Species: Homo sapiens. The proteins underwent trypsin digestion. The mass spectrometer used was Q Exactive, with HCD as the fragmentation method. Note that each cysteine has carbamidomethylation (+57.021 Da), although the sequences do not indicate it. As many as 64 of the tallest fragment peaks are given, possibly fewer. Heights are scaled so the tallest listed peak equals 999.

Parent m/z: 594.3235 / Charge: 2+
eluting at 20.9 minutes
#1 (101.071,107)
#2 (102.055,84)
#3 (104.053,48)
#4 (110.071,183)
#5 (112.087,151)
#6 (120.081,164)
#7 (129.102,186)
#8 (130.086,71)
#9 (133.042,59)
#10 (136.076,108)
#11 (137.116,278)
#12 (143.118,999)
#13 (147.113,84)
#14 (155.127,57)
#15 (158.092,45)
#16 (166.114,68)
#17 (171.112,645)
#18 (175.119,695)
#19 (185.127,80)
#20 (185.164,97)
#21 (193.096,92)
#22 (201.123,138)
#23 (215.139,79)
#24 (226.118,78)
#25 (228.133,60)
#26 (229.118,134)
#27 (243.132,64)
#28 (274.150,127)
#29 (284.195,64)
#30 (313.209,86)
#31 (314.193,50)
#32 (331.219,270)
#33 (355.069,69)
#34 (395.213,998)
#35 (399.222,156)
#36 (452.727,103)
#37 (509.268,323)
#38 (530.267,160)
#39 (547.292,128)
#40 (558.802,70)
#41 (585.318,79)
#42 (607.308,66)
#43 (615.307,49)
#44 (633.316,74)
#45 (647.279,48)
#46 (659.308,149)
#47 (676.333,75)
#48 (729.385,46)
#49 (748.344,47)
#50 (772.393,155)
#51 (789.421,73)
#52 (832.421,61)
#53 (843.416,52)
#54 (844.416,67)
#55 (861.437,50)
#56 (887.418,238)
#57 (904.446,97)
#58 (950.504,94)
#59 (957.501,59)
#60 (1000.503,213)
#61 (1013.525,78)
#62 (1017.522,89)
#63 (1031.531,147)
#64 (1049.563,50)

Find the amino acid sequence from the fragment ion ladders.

Precursor m/z 594.3235 at 2+ works out to 1186.632 Da neutral mass.

The y ions, taken from the C-terminus, build up from water plus a proton (19.018):
y1 175.119: +156.101 = R
y2 331.219: +156.100 = R
y4 547.292: +216.073 = a mass that would fit D + T, or E + S
y5 676.333: +129.041 = E
y6 789.421: +113.088 = L/I
y7 904.446: +115.025 = D
y8 1017.522: +113.076 = L/I
Taking the last y ion from MH+ leaves 170.12 = a mass that would fit A + V, or G + L/I

b ions read from the N-terminal end; the starting point is a proton (1.007):
b2 171.112: +170.105 = a mass that would fit A + V, or G + L/I
b3 284.195: +113.083 = L/I
b4 399.222: +115.027 = D
b? 1013.525: +614.303 = a stretch of undetermined residues
Last b -> MH+ - H2O (whole peptide): 156.10 = R

Reading, N- to C-terminus: [170.105 Da]LDLE[216.073 Da]RR (unresolved stretches are given as masses). Read L as L or I.

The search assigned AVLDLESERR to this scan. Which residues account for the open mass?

170.105 Da is AV, whose residues add up to 170.106.
216.073 Da is SE, whose residues add up to 216.075.
Total: 1186.631 Da calculated, 1186.632 Da from the precursor.

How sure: 0.99
Identified fragments: 143.12: a2, 395.21: y6++, 175.12: y1, 171.11: b2, 509.27: y8++, 331.22: y2, 887.42: y7-NH3, 1000.50: y8-NH3, 530.27: y4-NH3, 399.22: b4, 772.39: y6-NH3, 112.09: imm(R-NH3), 659.31: y5-NH3, 201.12: internal LD-CO, 229.12: internal LD, 547.29: y4, 452.73: y7++, 904.45: y7, 1017.52: y8, 313.21: y2-H2O, 102.06: imm(E), 585.32: p-H2O++, 215.14: internal LE-CO, 1013.53: b9, 676.33: y5, 789.42: y6, 558.80: y9++, 243.13: internal LE, 284.20: b3, 314.19: y2-NH3, 158.09: y1-NH3